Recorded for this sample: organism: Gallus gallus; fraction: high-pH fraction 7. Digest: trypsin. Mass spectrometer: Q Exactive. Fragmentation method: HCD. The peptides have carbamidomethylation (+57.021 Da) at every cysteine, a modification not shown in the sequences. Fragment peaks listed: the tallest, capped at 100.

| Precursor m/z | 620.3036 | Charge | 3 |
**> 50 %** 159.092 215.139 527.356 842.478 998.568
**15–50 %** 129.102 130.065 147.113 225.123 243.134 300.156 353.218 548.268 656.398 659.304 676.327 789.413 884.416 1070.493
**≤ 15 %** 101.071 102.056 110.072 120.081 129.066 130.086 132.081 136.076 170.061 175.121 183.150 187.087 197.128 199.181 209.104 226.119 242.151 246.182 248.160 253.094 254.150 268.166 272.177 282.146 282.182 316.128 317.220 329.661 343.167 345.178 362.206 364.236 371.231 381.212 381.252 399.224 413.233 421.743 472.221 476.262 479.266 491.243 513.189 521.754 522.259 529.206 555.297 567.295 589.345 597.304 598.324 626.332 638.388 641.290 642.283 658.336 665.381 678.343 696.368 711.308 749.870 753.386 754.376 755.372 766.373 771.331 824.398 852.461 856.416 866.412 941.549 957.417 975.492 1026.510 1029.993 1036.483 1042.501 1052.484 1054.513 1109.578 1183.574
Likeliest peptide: LLHDFEEWLQGENTK
Probability correct: 0.99
Modified residues: none
Elemental formula: C84H123N21O27
Intensity explained: 40%
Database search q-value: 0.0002
Taxon: Gallus gallus
Precursor neutral mass: 1857.889 Da
Ion assignments:
| m/z | ion |
|---|---|
| 101.071 | Imm-Q |
| 102.056 | Imm-E |
| 110.072 | Imm-H |
| 120.081 | Imm-F |
| 129.102 | y1-H2O |
| 130.086 | y1-NH3 |
| 147.113 | y1 |
| 159.092 | Imm-W |
| 199.181 | a2 |
| 248.160 | y2 |
| 329.661 | y6-H2O++ |
| 345.178 | y3-NH3 |
| 362.206 | y3 |
| 364.236 | b3 |
| 479.266 | b4 |
| 491.243 | y4 |
| 529.206 | internal HDFE |
| 548.268 | y5 |
| 626.332 | b5 |
| 659.304 | y6-NH3 |
| 676.327 | y6 |
| 755.372 | b6 |
| 789.413 | y7 |
| 856.416 | a7 |
| 866.412 | b7-H2O |
| 884.416 | b7 |
| 975.492 | y8 |
| 1042.501 | a8 |
| 1052.484 | b8-H2O |
| 1070.493 | b8 |
| 1183.574 | b9 |
Apparently also in the isolation window: ELGVWEPLAVK (2+), giving b2 243.134, y2 246.182, b3 300.156, y3 317.220, b4 399.224, y5 527.356, y6 656.398, y7 842.478, y8 941.549, y9 998.568